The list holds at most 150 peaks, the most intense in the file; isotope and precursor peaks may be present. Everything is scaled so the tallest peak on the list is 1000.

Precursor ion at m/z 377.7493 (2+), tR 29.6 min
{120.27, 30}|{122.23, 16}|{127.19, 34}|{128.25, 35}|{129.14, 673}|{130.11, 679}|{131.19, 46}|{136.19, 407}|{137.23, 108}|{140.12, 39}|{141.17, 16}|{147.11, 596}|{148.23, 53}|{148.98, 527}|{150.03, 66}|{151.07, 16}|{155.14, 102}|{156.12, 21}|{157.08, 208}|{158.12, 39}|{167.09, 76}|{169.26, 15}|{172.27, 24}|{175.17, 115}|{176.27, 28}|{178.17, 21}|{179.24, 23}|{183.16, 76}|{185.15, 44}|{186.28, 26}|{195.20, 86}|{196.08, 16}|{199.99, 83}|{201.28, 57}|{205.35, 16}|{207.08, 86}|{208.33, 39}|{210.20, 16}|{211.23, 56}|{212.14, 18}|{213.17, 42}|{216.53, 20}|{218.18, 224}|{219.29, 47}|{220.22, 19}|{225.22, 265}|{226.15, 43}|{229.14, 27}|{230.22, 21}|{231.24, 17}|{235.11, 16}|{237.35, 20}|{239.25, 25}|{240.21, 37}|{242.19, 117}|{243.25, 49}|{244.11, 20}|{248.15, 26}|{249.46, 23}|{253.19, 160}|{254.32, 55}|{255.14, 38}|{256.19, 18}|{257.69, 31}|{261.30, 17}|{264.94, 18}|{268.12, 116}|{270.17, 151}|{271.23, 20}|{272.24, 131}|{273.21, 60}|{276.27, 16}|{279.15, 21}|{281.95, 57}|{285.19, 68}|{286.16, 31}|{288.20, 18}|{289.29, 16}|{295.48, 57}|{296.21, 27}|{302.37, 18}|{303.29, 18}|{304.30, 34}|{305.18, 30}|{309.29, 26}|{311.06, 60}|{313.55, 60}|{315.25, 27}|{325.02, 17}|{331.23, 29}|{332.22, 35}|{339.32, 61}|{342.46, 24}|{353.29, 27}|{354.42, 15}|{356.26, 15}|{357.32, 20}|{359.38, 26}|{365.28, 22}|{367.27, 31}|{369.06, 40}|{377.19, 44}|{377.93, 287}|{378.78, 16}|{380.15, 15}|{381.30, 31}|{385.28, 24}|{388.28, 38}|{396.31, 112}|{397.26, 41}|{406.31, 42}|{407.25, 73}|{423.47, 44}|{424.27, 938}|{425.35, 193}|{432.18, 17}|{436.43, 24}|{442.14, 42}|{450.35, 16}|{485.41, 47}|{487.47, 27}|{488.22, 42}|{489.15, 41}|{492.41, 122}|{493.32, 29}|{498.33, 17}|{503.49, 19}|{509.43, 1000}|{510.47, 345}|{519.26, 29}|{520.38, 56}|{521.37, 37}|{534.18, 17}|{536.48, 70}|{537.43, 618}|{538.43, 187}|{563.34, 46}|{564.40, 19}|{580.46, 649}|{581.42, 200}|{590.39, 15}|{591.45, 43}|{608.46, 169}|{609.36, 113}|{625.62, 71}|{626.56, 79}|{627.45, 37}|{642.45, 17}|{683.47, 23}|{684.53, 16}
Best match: RLPGLAK 0.95
Modifications: none
Calculated mass: 753.4861 Da
Explained intensity: 37%
Precursor neutral mass: 753.484 Da
Order taken from the database: R1-L2
Identified fragments: [(147.11, "y1"), (218.18, "y2"), (331.23, "y3"), (388.28, "y4"), (270.17, "b2"), (367.27, "b3"), (424.27, "b4"), (537.43, "b5"), (608.46, "b6"), (130.11, "y1-NH3"), (253.19, "b2-NH3"), (406.31, "b4-H2O"), (407.25, "b4-NH3"), (520.38, "b5-NH3"), (129.14, "a1"), (242.19, "a2"), (396.31, "a4"), (425.35, "b4 isotope"), (538.43, "b5 isotope")]

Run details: The peptides result from digestion with trypsin. Which instrument and fragmentation? Orbitrap Fusion and HCD. Low-resolution MS/MS; allow 0.5 m/z on fragment masses.